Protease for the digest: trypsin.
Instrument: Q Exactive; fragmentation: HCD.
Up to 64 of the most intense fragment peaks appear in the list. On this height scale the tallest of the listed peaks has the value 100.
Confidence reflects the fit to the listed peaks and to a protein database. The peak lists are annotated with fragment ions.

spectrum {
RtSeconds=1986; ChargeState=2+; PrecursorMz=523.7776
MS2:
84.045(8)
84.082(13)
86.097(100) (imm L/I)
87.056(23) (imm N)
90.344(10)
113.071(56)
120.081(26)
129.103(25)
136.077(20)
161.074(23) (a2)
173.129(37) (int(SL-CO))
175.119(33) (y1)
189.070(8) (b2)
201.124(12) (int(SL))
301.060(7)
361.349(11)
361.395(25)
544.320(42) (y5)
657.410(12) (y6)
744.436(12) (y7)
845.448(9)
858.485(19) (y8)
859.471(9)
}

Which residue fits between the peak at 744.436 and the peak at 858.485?
They sit 114.049 apart, and that matches asparagine (N) (residue mass 114.043).

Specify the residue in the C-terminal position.
Residue: arginine (R).

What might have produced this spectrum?
- GMNSLANAIR, high, 99%

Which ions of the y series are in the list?
y1, y5, y6, y7 and y8.